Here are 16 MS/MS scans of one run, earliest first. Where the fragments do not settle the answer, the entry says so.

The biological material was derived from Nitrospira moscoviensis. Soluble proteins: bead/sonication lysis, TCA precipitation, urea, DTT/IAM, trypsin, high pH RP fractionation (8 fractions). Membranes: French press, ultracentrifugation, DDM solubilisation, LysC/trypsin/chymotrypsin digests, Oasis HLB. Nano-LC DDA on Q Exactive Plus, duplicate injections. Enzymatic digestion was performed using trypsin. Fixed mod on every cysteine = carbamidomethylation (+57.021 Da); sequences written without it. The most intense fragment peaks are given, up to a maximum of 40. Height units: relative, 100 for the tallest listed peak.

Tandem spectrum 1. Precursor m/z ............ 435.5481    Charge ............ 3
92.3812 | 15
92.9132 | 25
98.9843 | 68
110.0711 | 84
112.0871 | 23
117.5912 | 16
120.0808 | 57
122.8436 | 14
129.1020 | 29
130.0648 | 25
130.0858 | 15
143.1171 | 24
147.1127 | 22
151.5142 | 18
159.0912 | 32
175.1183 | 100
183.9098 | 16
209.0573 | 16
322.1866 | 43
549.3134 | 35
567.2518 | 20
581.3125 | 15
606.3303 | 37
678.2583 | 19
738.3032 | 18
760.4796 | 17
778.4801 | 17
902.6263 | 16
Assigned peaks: no ion series assigned
Rank 1: unassigned

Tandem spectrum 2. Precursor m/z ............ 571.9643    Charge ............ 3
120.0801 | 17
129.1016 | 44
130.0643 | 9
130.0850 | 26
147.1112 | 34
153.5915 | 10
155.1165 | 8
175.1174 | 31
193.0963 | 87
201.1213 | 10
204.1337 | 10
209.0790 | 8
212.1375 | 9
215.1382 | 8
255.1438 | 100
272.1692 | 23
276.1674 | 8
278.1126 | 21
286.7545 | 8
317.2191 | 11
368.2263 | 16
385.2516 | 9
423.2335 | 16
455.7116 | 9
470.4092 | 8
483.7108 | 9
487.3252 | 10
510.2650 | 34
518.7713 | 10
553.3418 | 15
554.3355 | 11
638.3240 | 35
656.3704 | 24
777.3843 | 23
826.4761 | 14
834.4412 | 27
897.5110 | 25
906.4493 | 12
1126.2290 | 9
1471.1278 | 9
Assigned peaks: no ion series assigned
Rank 1: unknown

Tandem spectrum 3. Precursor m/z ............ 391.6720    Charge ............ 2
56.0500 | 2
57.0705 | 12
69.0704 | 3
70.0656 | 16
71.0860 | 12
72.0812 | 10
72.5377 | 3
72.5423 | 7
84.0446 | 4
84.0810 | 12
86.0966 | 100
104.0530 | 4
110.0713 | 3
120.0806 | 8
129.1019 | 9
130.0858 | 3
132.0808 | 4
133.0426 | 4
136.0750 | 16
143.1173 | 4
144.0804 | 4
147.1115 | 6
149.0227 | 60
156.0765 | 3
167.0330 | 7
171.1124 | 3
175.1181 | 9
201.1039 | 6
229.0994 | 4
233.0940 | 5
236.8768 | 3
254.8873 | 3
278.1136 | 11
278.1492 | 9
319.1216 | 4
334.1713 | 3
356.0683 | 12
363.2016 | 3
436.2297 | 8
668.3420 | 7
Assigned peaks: no ion series assigned
Rank 1: not identified

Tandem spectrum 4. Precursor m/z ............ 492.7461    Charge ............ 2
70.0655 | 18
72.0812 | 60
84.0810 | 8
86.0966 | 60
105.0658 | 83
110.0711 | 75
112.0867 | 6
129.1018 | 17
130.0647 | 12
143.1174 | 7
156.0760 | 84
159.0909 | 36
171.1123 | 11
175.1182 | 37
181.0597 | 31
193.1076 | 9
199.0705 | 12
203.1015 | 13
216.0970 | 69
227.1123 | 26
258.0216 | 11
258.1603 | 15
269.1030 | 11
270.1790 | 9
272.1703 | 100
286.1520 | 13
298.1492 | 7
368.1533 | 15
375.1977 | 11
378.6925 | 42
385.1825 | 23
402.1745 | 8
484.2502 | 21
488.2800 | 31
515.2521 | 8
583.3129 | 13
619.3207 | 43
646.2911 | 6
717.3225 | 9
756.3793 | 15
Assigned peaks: no ion series assigned
Rank 1: none found

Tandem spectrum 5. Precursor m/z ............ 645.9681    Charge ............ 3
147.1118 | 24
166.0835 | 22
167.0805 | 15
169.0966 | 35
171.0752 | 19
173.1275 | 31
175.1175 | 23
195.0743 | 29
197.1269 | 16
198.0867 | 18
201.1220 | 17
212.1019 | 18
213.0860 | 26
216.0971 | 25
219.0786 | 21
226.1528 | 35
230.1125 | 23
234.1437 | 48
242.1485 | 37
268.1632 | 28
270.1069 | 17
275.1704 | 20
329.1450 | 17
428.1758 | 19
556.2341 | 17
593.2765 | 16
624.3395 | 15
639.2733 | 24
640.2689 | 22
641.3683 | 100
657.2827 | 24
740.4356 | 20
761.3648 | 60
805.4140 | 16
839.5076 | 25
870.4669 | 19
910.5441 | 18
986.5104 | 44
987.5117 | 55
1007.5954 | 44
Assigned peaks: no ion series assigned
Rank 1: not identified

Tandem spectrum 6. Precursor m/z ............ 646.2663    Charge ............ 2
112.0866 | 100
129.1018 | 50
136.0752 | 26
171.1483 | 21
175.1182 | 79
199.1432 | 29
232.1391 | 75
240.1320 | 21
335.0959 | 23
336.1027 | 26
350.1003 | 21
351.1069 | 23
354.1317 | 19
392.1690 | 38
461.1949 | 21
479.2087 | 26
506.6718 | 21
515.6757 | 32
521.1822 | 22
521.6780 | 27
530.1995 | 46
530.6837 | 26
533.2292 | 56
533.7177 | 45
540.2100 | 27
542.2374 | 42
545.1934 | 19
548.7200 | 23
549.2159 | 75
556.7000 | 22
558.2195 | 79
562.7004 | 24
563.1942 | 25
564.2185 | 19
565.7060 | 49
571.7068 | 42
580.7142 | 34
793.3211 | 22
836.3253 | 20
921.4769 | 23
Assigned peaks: no ion series assigned
Rank 1: none found

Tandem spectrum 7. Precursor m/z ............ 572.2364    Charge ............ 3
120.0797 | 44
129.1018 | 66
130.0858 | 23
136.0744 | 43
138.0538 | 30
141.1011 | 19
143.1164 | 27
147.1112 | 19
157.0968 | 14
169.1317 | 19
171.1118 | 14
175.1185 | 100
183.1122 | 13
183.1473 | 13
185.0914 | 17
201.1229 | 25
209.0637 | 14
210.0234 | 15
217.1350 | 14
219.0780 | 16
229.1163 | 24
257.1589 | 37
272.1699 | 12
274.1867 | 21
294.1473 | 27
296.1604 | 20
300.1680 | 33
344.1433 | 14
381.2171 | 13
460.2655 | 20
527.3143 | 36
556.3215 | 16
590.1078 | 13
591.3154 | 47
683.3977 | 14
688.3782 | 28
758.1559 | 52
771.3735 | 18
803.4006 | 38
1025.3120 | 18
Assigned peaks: no ion series assigned
Rank 1: none found

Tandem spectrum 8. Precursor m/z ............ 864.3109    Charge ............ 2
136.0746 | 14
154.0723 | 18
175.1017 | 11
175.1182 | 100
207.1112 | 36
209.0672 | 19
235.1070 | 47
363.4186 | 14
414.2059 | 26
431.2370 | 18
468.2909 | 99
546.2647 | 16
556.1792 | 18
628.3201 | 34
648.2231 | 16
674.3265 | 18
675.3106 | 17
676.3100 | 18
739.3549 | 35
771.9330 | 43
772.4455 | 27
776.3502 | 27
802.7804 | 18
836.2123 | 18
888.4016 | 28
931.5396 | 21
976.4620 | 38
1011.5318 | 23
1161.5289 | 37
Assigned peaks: no ion series assigned
Rank 1: none found

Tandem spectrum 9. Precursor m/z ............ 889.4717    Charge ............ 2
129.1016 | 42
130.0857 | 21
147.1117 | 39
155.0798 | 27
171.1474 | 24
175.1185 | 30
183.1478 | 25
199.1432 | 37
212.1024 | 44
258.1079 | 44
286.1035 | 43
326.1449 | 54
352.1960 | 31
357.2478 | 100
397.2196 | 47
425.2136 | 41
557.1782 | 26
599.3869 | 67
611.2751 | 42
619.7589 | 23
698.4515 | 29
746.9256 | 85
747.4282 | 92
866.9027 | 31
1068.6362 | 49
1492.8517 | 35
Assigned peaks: no ion series assigned
Rank 1: unknown

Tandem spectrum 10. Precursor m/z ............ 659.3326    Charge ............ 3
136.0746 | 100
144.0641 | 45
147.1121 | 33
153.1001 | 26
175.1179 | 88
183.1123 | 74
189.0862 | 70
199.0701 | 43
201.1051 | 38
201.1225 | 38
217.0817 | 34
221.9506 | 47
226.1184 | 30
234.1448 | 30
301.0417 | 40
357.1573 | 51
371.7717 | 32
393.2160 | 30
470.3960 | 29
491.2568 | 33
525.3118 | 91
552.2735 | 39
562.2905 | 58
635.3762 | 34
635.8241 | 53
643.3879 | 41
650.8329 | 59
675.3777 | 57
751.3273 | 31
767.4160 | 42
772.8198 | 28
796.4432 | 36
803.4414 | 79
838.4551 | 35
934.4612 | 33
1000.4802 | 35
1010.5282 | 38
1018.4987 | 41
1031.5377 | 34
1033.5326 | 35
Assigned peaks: no ion series assigned
Rank 1: unidentified

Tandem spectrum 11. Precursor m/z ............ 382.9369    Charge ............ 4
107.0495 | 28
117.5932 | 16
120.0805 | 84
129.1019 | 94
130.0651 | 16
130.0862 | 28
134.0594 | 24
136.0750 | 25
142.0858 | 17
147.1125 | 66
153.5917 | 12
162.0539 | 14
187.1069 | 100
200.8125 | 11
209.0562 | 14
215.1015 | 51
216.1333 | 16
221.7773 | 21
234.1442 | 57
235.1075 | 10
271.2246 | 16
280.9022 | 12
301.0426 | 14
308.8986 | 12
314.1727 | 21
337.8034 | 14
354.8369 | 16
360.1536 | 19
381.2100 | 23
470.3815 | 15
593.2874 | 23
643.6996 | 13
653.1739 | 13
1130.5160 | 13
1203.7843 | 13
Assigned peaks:
y1 147.1125
y2 234.1442
y3 381.2100
y1-H2O 129.1019
y1-NH3 130.0862
y2-H2O 216.1333
b10-H2O 1130.5160
Imm-F 120.0805
Rank 1: KPSWNVMMSSFSK
Assignment confidence: leaning

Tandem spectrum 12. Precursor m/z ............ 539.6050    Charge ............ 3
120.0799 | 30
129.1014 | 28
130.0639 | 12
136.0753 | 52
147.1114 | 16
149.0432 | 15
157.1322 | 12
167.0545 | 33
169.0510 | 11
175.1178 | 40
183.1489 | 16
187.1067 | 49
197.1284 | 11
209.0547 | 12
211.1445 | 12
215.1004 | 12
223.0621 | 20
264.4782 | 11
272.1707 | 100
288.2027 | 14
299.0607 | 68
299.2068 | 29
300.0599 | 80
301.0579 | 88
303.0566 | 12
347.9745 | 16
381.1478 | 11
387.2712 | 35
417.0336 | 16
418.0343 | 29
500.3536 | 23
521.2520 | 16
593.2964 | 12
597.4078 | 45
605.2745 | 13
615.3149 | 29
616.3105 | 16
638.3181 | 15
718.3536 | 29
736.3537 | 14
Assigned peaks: no ion series assigned
Rank 1: none found

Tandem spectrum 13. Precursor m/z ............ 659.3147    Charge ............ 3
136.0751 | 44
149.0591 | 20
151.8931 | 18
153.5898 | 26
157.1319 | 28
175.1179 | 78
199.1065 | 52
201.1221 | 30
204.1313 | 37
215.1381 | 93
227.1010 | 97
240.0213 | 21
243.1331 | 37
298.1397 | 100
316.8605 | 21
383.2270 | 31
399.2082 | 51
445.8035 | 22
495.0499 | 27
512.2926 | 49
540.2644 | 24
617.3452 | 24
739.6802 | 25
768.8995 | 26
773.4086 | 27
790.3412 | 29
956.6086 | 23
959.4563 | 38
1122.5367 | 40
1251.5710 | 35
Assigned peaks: no ion series assigned
Rank 1: not identified

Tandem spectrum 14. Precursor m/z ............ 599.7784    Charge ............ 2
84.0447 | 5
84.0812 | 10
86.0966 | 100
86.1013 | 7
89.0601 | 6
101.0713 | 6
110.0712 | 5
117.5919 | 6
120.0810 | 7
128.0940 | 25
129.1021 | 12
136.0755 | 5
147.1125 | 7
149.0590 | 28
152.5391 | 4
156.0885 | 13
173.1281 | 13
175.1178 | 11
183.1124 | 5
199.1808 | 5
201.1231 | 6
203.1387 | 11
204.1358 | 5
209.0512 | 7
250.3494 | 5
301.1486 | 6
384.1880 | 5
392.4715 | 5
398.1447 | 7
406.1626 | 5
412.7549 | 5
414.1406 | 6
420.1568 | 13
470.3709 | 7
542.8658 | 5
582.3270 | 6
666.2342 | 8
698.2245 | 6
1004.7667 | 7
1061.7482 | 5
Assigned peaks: no ion series assigned
Rank 1: none found

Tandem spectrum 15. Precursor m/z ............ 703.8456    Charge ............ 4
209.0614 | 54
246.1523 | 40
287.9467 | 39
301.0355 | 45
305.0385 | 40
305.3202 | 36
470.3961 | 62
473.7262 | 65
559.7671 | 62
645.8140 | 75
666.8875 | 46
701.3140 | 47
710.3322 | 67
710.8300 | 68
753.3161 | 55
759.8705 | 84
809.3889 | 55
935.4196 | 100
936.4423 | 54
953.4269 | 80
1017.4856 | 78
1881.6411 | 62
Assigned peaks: no ion series assigned
Rank 1: unknown

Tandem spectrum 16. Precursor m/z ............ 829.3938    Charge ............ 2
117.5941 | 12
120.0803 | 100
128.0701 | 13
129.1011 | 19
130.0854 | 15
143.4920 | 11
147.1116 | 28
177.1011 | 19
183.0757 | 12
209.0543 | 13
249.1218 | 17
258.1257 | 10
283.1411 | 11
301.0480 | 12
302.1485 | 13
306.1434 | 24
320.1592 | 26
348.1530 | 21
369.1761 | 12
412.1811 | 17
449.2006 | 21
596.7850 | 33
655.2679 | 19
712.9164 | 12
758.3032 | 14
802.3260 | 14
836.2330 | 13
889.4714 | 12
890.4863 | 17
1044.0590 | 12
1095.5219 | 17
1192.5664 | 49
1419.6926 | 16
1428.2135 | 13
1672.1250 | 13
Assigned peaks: no ion series assigned
Rank 1: no confident match